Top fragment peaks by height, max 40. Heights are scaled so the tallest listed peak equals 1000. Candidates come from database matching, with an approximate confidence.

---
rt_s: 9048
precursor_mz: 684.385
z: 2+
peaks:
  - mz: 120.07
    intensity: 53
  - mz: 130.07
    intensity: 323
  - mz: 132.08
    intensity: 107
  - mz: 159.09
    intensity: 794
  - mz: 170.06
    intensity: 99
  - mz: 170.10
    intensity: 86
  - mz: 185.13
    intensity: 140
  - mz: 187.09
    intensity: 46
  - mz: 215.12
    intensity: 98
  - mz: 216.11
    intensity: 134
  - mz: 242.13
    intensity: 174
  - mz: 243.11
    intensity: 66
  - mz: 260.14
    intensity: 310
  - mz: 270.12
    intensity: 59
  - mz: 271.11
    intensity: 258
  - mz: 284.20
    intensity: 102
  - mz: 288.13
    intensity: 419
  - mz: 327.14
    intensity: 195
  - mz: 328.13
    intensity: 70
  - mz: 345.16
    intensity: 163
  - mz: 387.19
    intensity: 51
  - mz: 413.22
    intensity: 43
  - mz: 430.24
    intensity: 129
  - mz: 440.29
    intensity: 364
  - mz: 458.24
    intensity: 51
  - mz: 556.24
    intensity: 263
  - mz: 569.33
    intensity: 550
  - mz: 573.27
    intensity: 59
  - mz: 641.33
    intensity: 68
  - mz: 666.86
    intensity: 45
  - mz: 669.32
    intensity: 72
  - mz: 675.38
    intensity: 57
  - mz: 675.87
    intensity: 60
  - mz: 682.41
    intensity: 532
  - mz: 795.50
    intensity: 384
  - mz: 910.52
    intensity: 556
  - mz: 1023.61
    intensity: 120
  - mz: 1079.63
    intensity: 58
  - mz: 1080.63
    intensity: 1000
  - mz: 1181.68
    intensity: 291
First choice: WTGLDLIEGVVR[Label:13C(6)15N(4)] (confidence 99%)
Modified residues: a heavy SILAC label on R12
Chemical formula: C56[13C]6H100N12[15N]4O18
Annotated peaks: immonium W = 159.09; y1 = 185.13; a2 = 260.14; b2-H2O = 270.12; y2 = 284.20; b2 = 288.13; b3-H2O = 327.14; b3 = 345.16; int. TGLD = 387.19; a4 = 430.24; y4 = 440.29; b4 = 458.24; y5 = 569.33; b5 = 573.27; prec-H2O^2+ = 675.38; prec-NH3^2+ = 675.87; y6 = 682.41; y7 = 795.50; y8 = 910.52; y9 = 1023.61; y10 = 1080.63; y11 = 1181.68

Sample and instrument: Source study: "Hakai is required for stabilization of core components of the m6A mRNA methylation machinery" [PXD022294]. Species of origin: Drosophila melanogaster. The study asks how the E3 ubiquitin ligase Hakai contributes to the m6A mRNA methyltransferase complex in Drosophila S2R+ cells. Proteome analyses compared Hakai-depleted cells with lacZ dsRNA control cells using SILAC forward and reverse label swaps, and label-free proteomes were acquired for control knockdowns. Sample details: strain: S2R+; material: cells; silac mix: Hakai knockdown (heavy) vs lacZ control knockdown (light), forward. Peptides were generated by digestion with trypsin. The peptide ions were fragmented by HCD; the mass spectrometer was Q Exactive Plus.